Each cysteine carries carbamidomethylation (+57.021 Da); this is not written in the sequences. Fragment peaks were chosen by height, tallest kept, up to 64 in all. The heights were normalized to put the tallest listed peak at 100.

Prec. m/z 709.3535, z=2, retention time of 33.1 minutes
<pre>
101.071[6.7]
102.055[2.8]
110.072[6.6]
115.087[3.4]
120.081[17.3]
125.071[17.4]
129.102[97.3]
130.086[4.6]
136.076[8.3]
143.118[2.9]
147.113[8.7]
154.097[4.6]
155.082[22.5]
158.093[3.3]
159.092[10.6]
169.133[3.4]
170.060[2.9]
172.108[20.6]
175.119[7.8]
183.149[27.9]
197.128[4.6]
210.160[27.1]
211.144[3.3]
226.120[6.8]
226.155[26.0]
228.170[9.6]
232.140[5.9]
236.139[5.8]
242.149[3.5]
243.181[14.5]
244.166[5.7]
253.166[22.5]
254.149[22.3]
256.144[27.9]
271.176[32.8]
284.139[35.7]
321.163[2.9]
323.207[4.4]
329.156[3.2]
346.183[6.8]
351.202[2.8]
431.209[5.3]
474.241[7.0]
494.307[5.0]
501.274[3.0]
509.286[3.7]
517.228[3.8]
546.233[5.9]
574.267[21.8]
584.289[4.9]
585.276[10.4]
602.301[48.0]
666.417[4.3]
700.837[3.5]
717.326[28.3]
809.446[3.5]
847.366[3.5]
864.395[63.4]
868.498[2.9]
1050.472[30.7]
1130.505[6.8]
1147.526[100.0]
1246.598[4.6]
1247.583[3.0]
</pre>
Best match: (+43.01)-KVPWFDQQNGR
How sure: 0.99
Modifications: carbamylation on the N-terminus
Matched intensity: 64%
Precursor neutral mass: 1416.692 Da
Order not fixed by the main ion series: none
Peak annotations: 101.071 imm. Q; 120.081 imm. F; 158.093 y1-NH3; 159.092 imm. W; 169.133 int(VP-CO); 172.108 b1; 175.119 y1; 197.128 int(VP); 232.140 y2; 243.181 a2; 253.166 b2-H2O; 254.149 b2-NH3; 256.144 int(PW-CO); 271.176 b2; 284.139 int(PW); 329.156 y3-NH3; 346.183 y3; 351.202 b3-NH3; 431.209 int(PWF); 474.241 y4; 517.228 y8-NH3++; 546.233 int(PWFD); 574.267 y9++; 585.276 y5-NH3; 602.301 y5; 700.837 precursor-NH3++; 717.326 y6; 847.366 y7-NH3; 864.395 y7; 1050.472 y8; 1130.505 y9-NH3; 1147.526 y9; 1246.598 y10

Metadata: The origin of the sample is Homo sapiens. Experimental condition: material: lung tissue; clinical group: lung squamous cell carcinoma tumor; method: label-free LC-MS/MS, Q Exactive, basic reversed-phase fractionation; fraction: bRPLC fraction 11. Enzymatic digestion was performed using trypsin. The experiment used HCD for fragmentation.